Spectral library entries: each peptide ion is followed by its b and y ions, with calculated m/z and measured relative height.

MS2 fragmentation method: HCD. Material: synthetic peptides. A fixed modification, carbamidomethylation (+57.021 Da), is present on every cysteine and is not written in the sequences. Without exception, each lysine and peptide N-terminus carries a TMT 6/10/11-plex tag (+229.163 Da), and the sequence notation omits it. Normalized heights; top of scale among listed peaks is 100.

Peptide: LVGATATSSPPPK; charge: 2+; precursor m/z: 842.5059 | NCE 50
343.254 100 b1+
376.276 63 y1+
442.323 40 b2+
473.328 58 y2+
499.344 57 b3+
570.381 82 y3+
667.434 7 y4+
671.429 35 b5+
742.466 14 b6+
843.514 6 b7+
930.546 2 b8+

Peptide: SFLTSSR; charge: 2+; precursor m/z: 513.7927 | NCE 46
175.119 86 y1+
262.151 14 y2+
317.202 51 b1+
349.183 13 y3+
450.231 14 y4+
464.271 100 b2+
563.315 10 y5+
577.355 54 b3+
678.402 19 b4+
710.383 11 y6+
765.434 6 b5+

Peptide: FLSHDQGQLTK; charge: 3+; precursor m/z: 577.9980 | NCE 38
239.165 2 y2++
357.710 28 b4++
376.276 49 y1+
377.239 21 b1+
415.224 100 b5++
477.323 86 y2+
479.253 34 b6++
490.323 26 b2+
507.764 38 b7++
571.793 16 b8++
577.355 56 b3+
590.407 42 y3+
628.335 1 b9++
714.414 6 b4+
718.466 7 y4+
775.488 19 y5+
829.441 13 b5+
903.546 4 y6+
957.499 1 b6+
1014.521 2 b7+
1018.573 3 y7+

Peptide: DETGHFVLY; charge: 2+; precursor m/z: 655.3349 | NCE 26
182.081 1 y1+
295.165 5 y2+
385.188 53 b5++
458.722 100 b6++
474.240 1 b2+
508.256 96 b7++
564.798 35 b8++
575.287 1 b3+
632.309 8 b4+
769.368 17 b5+
916.436 6 b6+
1015.505 4 b7+

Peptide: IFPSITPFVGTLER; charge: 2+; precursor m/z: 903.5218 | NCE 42
175.119 37 y1+
304.162 5 y2+
343.254 100 b1+
417.246 9 y3+
490.323 35 b2+
518.293 4 y4+
575.315 7 y5+
587.375 3 b3+
674.407 12 b4+
787.492 6 b5+
821.452 1 y7+
888.539 7 b6+
918.504 12 y8+
1019.552 4 y9+
1132.660 3 b8+
1219.668 4 y11+
1316.721 15 y12+
1463.789 7 y13+

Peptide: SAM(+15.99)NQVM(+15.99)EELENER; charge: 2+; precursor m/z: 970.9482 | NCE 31
175.119 100 y1+
317.202 67 b1+
388.239 52 b2+
418.204 95 y3+
535.275 24 b3+
547.247 19 y4+
649.318 14 b4+
660.331 86 y5+
777.376 19 b5+
789.374 67 y6+
876.445 52 b6+
918.416 19 y7+
1065.452 24 y8+
1281.565 43 b9+
1406.622 19 y11+
1523.692 14 b11+

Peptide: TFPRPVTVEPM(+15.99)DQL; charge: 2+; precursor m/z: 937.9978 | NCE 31
260.160 4 y2+
331.218 18 b1+
375.187 4 y3+
478.286 18 b2+
514.808 4 b7++
522.223 2 y4+
564.342 6 b8++
619.276 47 y5+
628.864 67 b9++
677.390 14 b10++
731.440 8 b4+
750.908 10 b11++
808.421 100 b12++
872.451 37 b13++
927.561 4 b6+
1028.609 2 b7+
1127.677 12 b8+
1256.720 75 b9+
1397.709 6 y12+
1615.835 2 b12+

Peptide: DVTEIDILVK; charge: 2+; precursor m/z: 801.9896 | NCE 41
345.197 72 b1+
376.276 53 y1+
444.266 26 b2+
475.344 30 y2+
545.313 20 b3+
588.428 23 y3+
674.356 53 b4+
701.512 21 y4+
787.440 15 b5+
816.539 12 y5+
902.467 100 b6+
929.623 6 y6+
1015.551 24 b7+
1058.666 3 y7+
1128.635 13 b8+
1159.714 4 y8+
1227.703 3 b9+
1258.782 2 y9+

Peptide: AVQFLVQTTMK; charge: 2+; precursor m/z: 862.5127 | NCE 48
301.207 100 b1+
376.276 24 y1+
400.276 61 b2+
507.316 11 y2+
528.334 78 b3+
608.364 8 y3+
675.403 40 b4+
709.412 7 y4+
788.487 17 b5+
837.470 4 y5+
887.555 4 b6+
936.539 3 y6+
1015.614 1 b7+

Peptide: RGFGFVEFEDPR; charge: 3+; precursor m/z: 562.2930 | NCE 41
175.119 38 y1+
272.172 100 y2+
324.195 3 b4++
386.271 2 b1+
397.729 9 b5++
447.263 7 b6++
511.785 18 b7++
585.319 3 b8++
647.383 3 b4+
649.840 3 b9++
707.354 3 b10++
794.451 8 b5+
893.519 3 b6+
1022.562 6 b7+